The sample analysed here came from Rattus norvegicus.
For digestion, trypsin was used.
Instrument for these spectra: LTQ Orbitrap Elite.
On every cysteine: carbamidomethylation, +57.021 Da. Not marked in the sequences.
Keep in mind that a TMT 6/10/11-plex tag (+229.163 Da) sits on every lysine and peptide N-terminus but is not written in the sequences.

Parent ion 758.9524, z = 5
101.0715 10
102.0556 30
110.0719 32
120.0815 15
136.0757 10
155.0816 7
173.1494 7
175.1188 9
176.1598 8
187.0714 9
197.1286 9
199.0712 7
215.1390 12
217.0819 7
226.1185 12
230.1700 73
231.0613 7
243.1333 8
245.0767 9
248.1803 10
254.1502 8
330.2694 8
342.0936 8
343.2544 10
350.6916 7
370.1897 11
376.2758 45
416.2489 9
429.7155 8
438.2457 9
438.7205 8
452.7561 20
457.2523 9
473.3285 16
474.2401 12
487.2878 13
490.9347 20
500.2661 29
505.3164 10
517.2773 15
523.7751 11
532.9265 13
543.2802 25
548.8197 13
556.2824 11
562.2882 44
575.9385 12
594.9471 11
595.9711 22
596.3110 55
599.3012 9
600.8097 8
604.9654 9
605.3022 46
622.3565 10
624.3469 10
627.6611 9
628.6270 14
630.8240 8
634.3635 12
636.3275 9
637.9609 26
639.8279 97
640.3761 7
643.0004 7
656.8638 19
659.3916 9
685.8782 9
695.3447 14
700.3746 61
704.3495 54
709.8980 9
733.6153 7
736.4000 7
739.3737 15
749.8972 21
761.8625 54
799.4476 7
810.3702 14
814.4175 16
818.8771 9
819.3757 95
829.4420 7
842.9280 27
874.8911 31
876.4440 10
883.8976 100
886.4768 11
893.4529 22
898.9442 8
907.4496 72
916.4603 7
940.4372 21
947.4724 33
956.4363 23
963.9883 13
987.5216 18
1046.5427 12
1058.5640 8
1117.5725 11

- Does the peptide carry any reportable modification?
  Yes, namely phosphorylation on S7.

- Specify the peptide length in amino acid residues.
  26 residues in total.

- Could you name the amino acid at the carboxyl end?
  Lysine [K].

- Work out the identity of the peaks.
  376.2758 (y1 +K), 505.3164 (y2 +E), 634.3635 (y3 +E), 452.7561 (y5^2+ +NR), 517.2773 (y6^2+ +E), 596.3110 (y8^2+ +GT), 639.8279 (y9^2+ +S), 704.3495 (y10^2+ +E), 761.8625 (y11^2+ +D), 819.3757 (y12^2+ +D), 883.8976 (y13^2+ +E), 940.4372 (y14^2+ +I), 416.2489 (b1 +W), 487.2878 (b2 +A), 624.3469 (b3 +H), 739.3737 (b4 +D), 370.1897 (b4^2+), 548.8197 (b5^2+ +K), 622.3565 (b6^2+ +F), 532.9265 (b9^3+ +S(+79.97)GE), 575.9385 (b10^3+ +E), 594.9471 (b11^3+ +G), 956.4363 (b12^2+ +E), 637.9609 (b12^3+), 1117.5725 (y7-17), 630.8240 (y9-18^2+), 695.3447 (y10-18^2+), 810.3702 (y12-18^2+), 874.8911 (y13-18^2+), 656.8638 (b7-98^2+), 749.8972 (b9-98^2+), 814.4175 (b10-98^2+), 842.9280 (b11-98^2+), 907.4496 (b12-98^2+), 963.9883 (b13-98^2+), 187.0714 (internal GE), 199.0712 (internal ES-18), 215.1390 (internal EI-28), 217.0819 (internal ES), 231.0613 (internal DD), 243.1333 (internal EI), 245.0767 (internal ED), 102.0556 (imm. E), 110.0719 (imm. H), 120.0815 (imm. F), 230.1700 (intact tag)

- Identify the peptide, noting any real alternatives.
  WAHDKFS(+79.97)GEEGEIEDDESGTENREEK
How sure: high, 99%

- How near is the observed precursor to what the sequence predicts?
  Against the calculated m/z of 758.9523, the error is +0.1 ppm.